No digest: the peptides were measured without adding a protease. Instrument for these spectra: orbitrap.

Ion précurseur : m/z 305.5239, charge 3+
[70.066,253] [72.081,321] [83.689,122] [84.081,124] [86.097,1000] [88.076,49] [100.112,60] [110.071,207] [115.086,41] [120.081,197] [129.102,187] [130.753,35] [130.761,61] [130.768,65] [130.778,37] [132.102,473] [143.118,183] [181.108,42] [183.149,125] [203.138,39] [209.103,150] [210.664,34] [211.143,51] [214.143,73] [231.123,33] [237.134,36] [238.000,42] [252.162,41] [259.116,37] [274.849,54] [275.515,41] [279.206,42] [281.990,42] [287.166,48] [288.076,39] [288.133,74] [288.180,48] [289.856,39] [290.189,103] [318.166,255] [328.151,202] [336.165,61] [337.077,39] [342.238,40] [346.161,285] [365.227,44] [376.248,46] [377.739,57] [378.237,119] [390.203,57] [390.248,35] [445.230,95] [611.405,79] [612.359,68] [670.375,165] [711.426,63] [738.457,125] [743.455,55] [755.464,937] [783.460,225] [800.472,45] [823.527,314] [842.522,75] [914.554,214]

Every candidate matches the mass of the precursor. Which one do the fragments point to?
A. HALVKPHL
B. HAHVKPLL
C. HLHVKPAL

Answer: B, HAHVKPLL.

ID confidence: almost certain
Peak assignments:
86.097,imm L/I
755.464,a7
132.102,y1
72.081,imm V
346.161,b3
318.166,a3
70.066,imm P
783.460,b7
914.554,precursor
110.071,imm H
328.151,b3-H2O
670.375,b6
209.103,b2
183.149,internal-PL-CO
84.081,imm K-NH3
445.230,b4
211.143,internal-PL
287.166,b5++
365.227,internal-HVK
181.108,a2
342.238,y3
237.134,internal-HV